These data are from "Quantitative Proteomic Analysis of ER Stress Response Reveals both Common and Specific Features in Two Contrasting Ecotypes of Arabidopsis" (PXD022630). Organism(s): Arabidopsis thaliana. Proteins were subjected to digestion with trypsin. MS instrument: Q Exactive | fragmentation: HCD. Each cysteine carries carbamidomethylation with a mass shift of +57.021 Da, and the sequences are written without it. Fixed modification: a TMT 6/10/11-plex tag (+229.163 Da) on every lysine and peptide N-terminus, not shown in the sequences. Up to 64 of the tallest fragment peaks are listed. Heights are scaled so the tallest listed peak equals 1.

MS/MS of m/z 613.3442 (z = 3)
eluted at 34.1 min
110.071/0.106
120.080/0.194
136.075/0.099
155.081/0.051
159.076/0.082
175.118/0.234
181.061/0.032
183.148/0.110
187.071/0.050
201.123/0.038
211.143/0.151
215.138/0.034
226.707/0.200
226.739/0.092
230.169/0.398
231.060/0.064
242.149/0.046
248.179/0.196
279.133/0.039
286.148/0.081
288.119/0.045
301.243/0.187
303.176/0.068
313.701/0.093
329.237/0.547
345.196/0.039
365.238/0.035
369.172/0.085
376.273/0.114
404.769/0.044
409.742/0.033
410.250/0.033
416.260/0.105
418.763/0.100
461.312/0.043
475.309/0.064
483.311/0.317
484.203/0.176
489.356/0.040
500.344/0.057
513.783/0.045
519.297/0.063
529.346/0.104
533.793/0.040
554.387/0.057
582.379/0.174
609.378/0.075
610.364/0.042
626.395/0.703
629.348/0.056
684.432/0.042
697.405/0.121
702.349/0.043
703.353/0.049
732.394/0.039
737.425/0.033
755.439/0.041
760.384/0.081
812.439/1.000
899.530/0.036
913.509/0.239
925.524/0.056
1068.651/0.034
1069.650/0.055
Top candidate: VPGVDDLTGEPLIQR (high, 99%)
Modifications: only the fixed ones | Calculated monoisotopic mass: 1837.0148 Da | Error: -2.2 ppm | Bond coverage: 12 of 14
Peak assignments:
  175.118 y1+
  303.176 y2+
  416.260 y3+
  529.346 y4+
  626.395 y5+
  313.701 y5++
  755.439 y6+
  913.509 y8+
  329.237 b1+
  483.311 b3+
  582.379 b4+
  697.405 b5+
  812.439 b6+
  925.524 b7+
  286.148 y2-NH3+
  737.425 y6-H2O+
  301.243 a1+
  554.387 a4+
  155.081 int. PG
  159.076 int. TG
  183.148 int. PL-CO
  187.071 int. GE
  211.143 int. PL
  215.138 int. LT
  231.060 int. DD
  242.149 int. IQ
  288.119 int. TGE
  369.172 int. PGVD
  484.203 int. PGVDD
  230.169 cleaved tag